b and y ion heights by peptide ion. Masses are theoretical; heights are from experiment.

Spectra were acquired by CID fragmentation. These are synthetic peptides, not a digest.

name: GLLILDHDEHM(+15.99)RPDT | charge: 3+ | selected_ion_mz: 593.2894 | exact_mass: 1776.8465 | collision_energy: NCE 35
idx,m/z,rel_int,Ion
1,171.1128,1,b2
2,235.0925,1,y2
3,284.1969,17,b3
4,318.1445,1,y5++
5,332.1452,2,y3
6,386.6740,2,y6++
7,397.2809,8,b4
8,439.2425,1,b8++
9,451.1953,11,y7++
10,488.2463,2,y4
11,503.7638,1,b9++
12,508.7087,3,y8++
13,510.3650,3,b5
14,572.2933,69,b10++
15,577.2382,14,y9++
16,625.3920,3,b6
17,634.7516,18,y10++
18,635.2817,20,y5
19,645.8110,1,b11++
20,691.2937,58,y11++
21,723.8616,2,b12++
22,747.8357,100,y12++
23,762.4509,3,b7
24,772.3406,10,y6
25,772.3879,10,b13++
26,804.3777,86,y13++
27,829.9014,3,b14++
28,877.4778,14,b8
29,901.3832,1,y7
30,1006.5204,1,b9
31,1016.4102,1,y8
32,1153.4691,1,y9
33,1268.4961,1,y10
34,1290.6147,1,b11
END

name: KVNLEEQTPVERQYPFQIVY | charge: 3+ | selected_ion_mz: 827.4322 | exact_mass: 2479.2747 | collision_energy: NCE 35
idx,m/z,rel_int,Ion
1,281.1496,4,y2
2,342.2136,1,b3
3,357.1951,1,b6++
4,394.2336,1,y3
5,421.2243,1,b7++
6,455.2976,1,b4
7,471.7482,1,b8++
8,520.2745,1,b9++
9,522.2922,1,y4
10,569.8088,1,b10++
11,584.3402,2,b5
12,607.3218,1,y9++
13,634.3301,1,b11++
14,669.3607,1,y5
15,712.3806,3,b12++
16,713.3828,4,b6
17,721.3774,1,y11++
18,766.4134,13,y6
19,769.9037,3,y12++
20,776.4099,6,b13++
21,820.4276,1,y13++
22,841.4414,1,b7
23,857.9416,48,b14++
24,884.4568,1,y14++
25,906.4680,2,b15++
26,929.4767,1,y7
27,942.4891,2,b8
28,980.0021,7,b16++
29,1013.4995,1,y16++
30,1039.5419,1,b9
31,1044.0315,51,b17++
32,1057.5353,1,y8
33,1100.5735,100,b18++
34,1138.6102,1,b10
35,1150.1077,25,b19++
36,1176.5972,1,y19++
37,1213.6365,1,y9
38,1267.6528,1,b11
39,1342.6790,1,y10
40,1423.7540,1,b12
41,1441.7474,1,y11
42,1538.8002,1,y12
43,1551.8125,1,b13
END

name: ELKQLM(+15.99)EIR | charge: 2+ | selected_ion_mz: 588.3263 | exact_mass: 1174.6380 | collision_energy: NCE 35
idx,m/z,rel_int,Ion
1,175.1190,7,y1
2,243.1339,2,b2
3,282.6441,1,y4++
4,288.2030,64,y2
5,339.1862,1,y5++
6,371.2289,5,b3
7,380.2071,1,b6++
8,403.2155,2,y6++
9,417.2456,16,y3
10,444.7284,1,b7++
11,467.2629,94,y7++
12,499.2875,11,b4
13,501.2704,5,b8++
14,523.8050,100,y8++
15,564.2810,34,y4
16,612.3715,5,b5
17,677.3651,72,y5
18,759.4069,7,b6
19,805.4236,91,y6
20,888.4495,16,b7
21,933.5186,13,y7
22,1001.5336,6,b8
23,1046.6027,1,y8
END

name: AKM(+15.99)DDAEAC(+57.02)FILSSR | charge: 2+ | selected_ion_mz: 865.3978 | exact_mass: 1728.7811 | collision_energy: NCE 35
idx,m/z,rel_int,Ion
1,262.1510,2,y2
2,347.1747,3,b3
3,349.1830,22,y3
4,389.1578,1,b7++
5,462.2017,53,b4
6,462.2671,53,y4
7,477.2473,1,y8++
8,504.6917,1,b9++
9,575.3511,22,y5
10,577.2286,38,b5
11,577.2872,38,y10++
12,578.2259,8,b10++
13,634.7679,1,b11++
14,634.8006,1,y11++
15,648.2657,9,b6
16,692.3141,1,y12++
17,722.4196,27,y6
18,765.8318,13,y13++
19,777.3083,24,b7
20,778.3420,6,b14++
21,829.8793,19,y14++
22,848.3455,18,b8
23,882.4502,47,y7
24,953.4873,84,y8
25,1008.3761,8,b9
26,1082.5299,52,y9
27,1153.5670,100,y10
28,1155.4446,15,b10
29,1268.5286,66,b11
30,1268.5940,66,y11
31,1381.6127,22,b12
32,1383.6208,34,y12
33,1468.6447,5,b13
34,1530.6562,29,y13
35,1555.6768,3,b14
END

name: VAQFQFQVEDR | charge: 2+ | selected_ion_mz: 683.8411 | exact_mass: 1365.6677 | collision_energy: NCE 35
idx,m/z,rel_int,Ion
1,290.1459,18,y2
2,299.1714,18,b3
3,397.1956,1,y6++
4,419.1885,44,y3
5,446.2398,12,b4
6,461.2249,4,y7++
7,518.2569,45,y4
8,574.2984,38,b5
9,598.7884,64,y9++
10,634.3069,33,y10++
11,646.3155,53,y5
12,721.3668,16,b6
13,793.3839,100,y6
14,849.4254,25,b7
15,921.4424,57,y7
16,948.4938,26,b8
17,1068.5109,88,y8
18,1077.5364,15,b9
19,1192.5634,10,b10
20,1196.5695,8,y9
END